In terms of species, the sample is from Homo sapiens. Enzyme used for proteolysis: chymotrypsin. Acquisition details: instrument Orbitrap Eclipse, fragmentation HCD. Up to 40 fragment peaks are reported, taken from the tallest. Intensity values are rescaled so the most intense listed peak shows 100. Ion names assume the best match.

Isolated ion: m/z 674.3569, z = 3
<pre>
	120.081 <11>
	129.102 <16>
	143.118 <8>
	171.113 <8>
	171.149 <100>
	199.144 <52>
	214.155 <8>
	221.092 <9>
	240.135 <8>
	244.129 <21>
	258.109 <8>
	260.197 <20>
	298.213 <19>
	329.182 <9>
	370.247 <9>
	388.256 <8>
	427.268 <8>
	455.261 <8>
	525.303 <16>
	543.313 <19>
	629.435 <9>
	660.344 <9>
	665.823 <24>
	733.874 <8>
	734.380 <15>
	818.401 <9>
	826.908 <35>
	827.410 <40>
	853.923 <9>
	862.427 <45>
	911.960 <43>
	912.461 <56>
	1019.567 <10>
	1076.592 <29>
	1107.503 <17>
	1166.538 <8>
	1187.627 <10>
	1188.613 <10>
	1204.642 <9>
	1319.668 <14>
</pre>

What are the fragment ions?
260.197 → y2 +KL
388.256 → y3 +Q
629.435 → y5 +KI
1019.567 → y9
1076.592 → y10 +G
1204.642 → y11 +Q
1319.668 → y12 +D
660.344 → y12++
733.874 → y13++ +F
826.908 → y15++ +GE
862.427 → y16++ +A
911.960 → y17++ +V
199.144 → b2 +VV
298.213 → b3 +V
370.247 → y3-H2O
1187.627 → y11-NH3
818.401 → y15-NH3++
853.923 → y16-NH3++
171.149 → a2
143.118 → int(VA-CO)
171.113 → int(VA)
258.109 → int(AGE)
120.081 → imm F
827.410 → y15++ isotope
912.461 → y17++ isotope

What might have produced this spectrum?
{"VVVAGEFDQGSSSEKIQKL": "almost certain"}

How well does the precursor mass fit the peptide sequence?
The calculated m/z is 674.3565, so the error is +0.6 ppm.

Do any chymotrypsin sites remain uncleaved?
Missed cleavages: 1; C-terminal to F7.

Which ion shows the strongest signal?
m/z 171.149 is identified as a2, representing the first 2 residues (VV), charge 1+, minus CO.